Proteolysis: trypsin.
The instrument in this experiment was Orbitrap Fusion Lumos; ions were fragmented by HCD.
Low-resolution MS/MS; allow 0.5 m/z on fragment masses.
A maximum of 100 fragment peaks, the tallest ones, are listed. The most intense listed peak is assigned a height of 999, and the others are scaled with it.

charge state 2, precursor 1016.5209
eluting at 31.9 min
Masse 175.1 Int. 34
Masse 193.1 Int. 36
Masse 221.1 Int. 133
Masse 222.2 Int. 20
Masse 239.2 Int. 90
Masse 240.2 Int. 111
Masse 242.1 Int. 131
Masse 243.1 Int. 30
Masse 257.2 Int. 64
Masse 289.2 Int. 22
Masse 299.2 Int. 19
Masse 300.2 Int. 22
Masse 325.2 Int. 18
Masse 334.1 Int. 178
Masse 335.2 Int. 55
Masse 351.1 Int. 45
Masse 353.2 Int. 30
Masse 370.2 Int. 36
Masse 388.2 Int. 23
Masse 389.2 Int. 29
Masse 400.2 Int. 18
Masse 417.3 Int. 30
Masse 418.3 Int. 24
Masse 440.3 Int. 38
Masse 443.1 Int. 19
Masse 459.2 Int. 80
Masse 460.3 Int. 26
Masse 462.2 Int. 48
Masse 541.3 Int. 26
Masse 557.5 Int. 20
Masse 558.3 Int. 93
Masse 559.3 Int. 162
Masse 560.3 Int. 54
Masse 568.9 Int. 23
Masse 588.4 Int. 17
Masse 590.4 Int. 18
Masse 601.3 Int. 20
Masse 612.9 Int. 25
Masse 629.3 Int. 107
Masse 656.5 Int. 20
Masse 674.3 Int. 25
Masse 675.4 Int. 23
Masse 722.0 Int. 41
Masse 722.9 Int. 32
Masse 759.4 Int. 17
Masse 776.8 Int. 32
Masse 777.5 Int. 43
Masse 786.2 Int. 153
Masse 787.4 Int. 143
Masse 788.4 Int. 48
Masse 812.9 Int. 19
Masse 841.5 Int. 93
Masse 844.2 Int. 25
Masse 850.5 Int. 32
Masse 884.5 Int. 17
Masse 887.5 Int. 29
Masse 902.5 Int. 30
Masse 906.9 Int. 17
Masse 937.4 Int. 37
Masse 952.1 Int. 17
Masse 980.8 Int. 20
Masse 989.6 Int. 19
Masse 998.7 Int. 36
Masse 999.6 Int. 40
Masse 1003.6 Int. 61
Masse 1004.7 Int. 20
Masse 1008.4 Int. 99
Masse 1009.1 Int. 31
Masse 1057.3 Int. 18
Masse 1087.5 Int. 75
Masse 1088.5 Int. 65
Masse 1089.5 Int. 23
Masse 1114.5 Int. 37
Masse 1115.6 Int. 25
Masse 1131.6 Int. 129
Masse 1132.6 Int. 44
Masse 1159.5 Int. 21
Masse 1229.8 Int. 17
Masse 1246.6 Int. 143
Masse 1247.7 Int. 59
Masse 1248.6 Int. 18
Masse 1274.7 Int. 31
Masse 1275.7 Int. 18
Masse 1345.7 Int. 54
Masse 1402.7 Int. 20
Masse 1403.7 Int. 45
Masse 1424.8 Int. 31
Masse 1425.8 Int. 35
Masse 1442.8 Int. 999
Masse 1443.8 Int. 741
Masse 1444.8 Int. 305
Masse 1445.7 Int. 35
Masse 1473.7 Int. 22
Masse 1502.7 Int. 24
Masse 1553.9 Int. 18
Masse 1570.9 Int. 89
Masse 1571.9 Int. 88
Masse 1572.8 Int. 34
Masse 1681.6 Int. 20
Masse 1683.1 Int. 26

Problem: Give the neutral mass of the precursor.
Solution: A neutral mass of 2031.027 Da follows from (m/z − 1.00728) × 2.

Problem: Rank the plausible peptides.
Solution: GYLQKPVDQTDLDAAIER (99%)

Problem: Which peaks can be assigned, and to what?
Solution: {"y13": 1442.8, "y13 isotope": 1443.8, "b3": 334.1, "y5": 559.3, "y14++": 786.2, "y11": 1246.6, "y7": 787.4, "b2": 221.1, "y10": 1131.6, "precursor-NH3++": 1008.4, "y14": 1570.9, "y14 isotope": 1571.9, "y9": 1003.6, "y11 isotope": 1247.7, "y12": 1345.7, "y5 isotope": 560.3, "y7 isotope": 788.4, "b4": 462.2, "y10 isotope": 1132.6, "y13++": 722.0, "y10-NH3": 1114.5, "a2": 193.1, "y1": 175.1, "y13-H2O": 1424.8, "y3": 417.3, "y8": 902.5, "y5-H2O": 541.3, "y10-NH3 isotope": 1115.6, "y6": 674.3, "b13": 1473.7, "y9 isotope": 1004.7, "b5": 590.4}

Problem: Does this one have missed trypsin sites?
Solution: No, none.